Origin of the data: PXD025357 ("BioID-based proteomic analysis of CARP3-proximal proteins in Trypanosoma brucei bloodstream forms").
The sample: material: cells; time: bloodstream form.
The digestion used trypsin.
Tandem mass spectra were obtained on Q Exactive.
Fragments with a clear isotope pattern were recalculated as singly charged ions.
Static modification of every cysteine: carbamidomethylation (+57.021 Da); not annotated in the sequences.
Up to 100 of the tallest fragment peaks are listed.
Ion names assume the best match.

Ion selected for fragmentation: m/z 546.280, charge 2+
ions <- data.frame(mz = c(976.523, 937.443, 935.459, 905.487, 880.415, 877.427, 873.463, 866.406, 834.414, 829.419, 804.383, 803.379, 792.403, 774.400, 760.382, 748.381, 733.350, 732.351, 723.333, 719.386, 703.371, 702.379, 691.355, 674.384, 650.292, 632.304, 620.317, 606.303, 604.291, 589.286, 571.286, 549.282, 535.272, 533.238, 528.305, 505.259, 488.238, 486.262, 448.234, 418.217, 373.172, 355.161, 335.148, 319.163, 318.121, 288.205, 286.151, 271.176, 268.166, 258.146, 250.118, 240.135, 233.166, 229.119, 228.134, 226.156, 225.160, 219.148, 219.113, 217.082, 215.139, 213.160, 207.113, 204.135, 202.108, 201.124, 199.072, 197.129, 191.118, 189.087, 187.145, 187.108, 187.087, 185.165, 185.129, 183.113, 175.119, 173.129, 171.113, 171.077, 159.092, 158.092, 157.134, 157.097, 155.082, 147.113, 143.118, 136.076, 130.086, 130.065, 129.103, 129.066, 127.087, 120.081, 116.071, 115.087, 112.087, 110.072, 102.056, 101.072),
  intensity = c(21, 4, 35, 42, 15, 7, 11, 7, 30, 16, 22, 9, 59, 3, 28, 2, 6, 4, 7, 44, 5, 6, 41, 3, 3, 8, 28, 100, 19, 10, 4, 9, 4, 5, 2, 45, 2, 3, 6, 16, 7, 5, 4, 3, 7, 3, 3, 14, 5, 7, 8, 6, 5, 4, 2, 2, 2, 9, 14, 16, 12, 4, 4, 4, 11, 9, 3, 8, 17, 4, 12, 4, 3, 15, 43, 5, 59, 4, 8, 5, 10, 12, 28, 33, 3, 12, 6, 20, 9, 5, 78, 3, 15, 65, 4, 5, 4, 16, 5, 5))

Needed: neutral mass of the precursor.
1090.545 Da, found by subtracting 1.00728 from the m/z and multiplying the difference by 2.

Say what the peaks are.
| m/z | ion |
|---|---|
| 606.303 | y5+ |
| 129.103 | a2+ |
| 175.119 | y1+ |
| 505.259 | y4+ |
| 719.386 | y6+ |
| 935.459 | y8+ |
| 157.097 | b2+ |
| 834.414 | y7+ |
| 158.092 | y1-NH3+ |
| 258.146 | b3+ |
| 373.172 | b4+ |
| 318.121 | y2-NH3+ |
| 240.135 | b3-H2O+ |
| 448.234 | y3+ |
| 355.161 | b4-H2O+ |
| 335.148 | y2+ |
| 112.087 | imm. R-NH3 |

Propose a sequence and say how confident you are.
GVTDITGLCR
Assignment confidence: 0.99
Runners-up: none

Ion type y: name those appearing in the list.
y1, y2, y3, y4, y5, y6, y7 and y8.

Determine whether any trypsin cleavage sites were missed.
None present.

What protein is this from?
Esag8 (BES08S06, G1CRL8), residues 195 to 204; it is shared, with other genes numbering 1.

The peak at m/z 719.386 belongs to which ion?
At m/z 719.386: y6+, corresponding to the last 6 residues (ITGLCR), charge 1+.